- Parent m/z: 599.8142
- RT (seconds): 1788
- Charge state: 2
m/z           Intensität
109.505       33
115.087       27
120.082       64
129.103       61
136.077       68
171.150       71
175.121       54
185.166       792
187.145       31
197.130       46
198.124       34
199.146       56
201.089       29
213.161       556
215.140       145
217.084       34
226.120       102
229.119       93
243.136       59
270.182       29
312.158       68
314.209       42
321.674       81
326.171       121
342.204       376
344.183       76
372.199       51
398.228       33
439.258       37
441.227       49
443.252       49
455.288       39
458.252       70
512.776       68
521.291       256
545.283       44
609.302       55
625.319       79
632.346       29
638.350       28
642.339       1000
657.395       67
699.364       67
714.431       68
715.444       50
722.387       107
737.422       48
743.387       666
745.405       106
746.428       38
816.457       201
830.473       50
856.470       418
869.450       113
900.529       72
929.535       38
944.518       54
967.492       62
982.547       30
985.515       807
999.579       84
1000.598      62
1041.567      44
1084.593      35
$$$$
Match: DTLFLNNYAK - fairly confident
Mods: none; Matched intensity: 7%; Backbone bonds with an ion: 4 of 9; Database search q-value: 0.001; Neutral mass: 1197.614 Da; Stretches of unproven order: D1-T2, N6-K10
Fragment assignments: 609.30 is y5, 722.39 is y6 +L, 869.45 is y7 +F, 982.55 is y8 +L, 217.08 is b2 +DT, 129.10 is y1-H2O, 312.16 is b3-H2O, 120.08 is F immonium, 136.08 is Y immonium
Probable co-eluting peptide: LVEITPSPWR (2+, m/z 599.34): 175.12 is y1, 213.16 is b2, 342.20 is b3, 455.29 is b4, 458.25 is y3, 545.28 is y4, 642.34 is y5, 743.39 is y6, 856.47 is y7, 985.52 is y8

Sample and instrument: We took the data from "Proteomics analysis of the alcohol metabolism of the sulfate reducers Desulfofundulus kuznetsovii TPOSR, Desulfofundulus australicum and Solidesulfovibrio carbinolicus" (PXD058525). Recorded for this sample: material: cells; genotype: wild type; treatment: electron donor: methanol; dose: 20 mM; medium: sulfate basal medium with cobalt and vitamin B12; time: mid-exponential phase. The protease used was trypsin. The instrument was Orbitrap Exploris 480, and the fragmentation method was HCD.